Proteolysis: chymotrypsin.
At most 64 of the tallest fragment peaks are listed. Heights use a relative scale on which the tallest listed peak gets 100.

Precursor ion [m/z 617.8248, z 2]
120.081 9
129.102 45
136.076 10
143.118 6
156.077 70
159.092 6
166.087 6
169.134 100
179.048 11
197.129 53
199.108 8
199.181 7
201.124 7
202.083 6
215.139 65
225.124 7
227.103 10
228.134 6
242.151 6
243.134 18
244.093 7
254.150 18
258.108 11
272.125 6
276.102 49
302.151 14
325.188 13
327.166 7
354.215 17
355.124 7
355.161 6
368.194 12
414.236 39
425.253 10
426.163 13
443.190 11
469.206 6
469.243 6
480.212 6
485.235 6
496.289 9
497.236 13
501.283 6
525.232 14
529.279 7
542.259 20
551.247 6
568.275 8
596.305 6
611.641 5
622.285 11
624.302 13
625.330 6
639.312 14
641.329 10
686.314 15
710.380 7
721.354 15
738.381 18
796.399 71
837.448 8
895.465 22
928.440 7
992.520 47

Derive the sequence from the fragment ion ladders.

The precursor has m/z 617.8248 and charge 2+, which gives a neutral mass of 1233.635 Da.

y ions, from the C-terminus, starting at water plus a proton (19.018):
y1 156.077: +137.059 = H
y3 354.215: +198.138 = possibly V + V
y4 425.253: +71.038 = A
y5 496.289: +71.036 = A
y6 625.330: +129.041 = E
y8 796.399: +171.069 = perhaps G + N (order unknown)
y9 895.465: +99.066 = V
y10 992.520: +97.055 = P
Last y ion to MH+: 242.12 = perhaps E + L/I, or K + N (order unknown)

These singly charged ions give only part of the sequence: [gap 242.12]PV[gap 171.069]EAA[gap 198.138]H.

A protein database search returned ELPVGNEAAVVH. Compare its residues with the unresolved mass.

242.12 = EL (calculated 242.127)
171.069 = GN (calculated 171.064)
198.138 = VV (calculated 198.137)
Total: 1233.635 Da calculated, 1233.635 Da from the precursor.

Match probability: 99%
Ion assignments: 156.077: y1 | 354.215: y3 | 425.253: y4 | 496.289: y5 | 625.330: y6 | 796.399: y8 | 895.465: y9 | 992.520: y10 | 243.134: b2 | 225.124: b2-H2O | 721.354: b7-H2O | 215.139: a2 | 242.151: int(AAV) | 254.150: int(PVG) | 272.125: int(EAA) | 368.194: int(PVGN) | 497.236: int(PVGNE) | 568.275: int(PVGNEA)